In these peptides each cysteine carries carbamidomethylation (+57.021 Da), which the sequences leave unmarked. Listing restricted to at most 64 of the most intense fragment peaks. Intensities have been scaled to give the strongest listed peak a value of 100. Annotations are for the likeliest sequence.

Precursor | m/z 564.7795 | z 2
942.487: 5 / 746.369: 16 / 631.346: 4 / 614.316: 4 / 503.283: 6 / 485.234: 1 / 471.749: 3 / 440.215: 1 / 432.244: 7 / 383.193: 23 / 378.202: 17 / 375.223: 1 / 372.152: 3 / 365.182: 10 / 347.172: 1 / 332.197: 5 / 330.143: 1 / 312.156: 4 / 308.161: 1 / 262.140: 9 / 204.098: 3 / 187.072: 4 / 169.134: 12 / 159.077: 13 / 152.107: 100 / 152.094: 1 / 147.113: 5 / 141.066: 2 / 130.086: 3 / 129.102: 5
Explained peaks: 129.102 (y1-H2O), 130.086 (y1-NH3), 147.113 (y1), 159.077 (a2), 187.072 (b2), 262.140 (y2), 312.156 (internal K(cr)D), 365.182 (b3-H2O), 372.152 (internal DQAG), 375.223 (y3), 383.193 (b3), 432.244 (y4), 440.215 (internal K(cr)DQ), 471.749 (y8²⁺), 503.283 (y5), 614.316 (y6-NH3), 631.346 (y6), 746.369 (y7), 942.487 (y8)
Ranked matches:
#1 DAK(cr)DQAGIDK [firm]
Mods: crotonylation on K3
Bond coverage: 8 of 9
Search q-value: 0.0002
Source protein: Enolase (eno, P0A6Q1)
Residues: 83-92
Organism: Escherichia coli
Stretches of unproven order: D1-A2

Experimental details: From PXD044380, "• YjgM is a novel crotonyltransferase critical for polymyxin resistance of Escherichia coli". The sample was sourced from Escherichia coli. Recorded for this sample: material: whole-cell protein; genotype: wild type; extract: crotonyl-lysine peptide enrichment. The sample was digested using trypsin. Fragmentation: HCD; instrument: Q Exactive.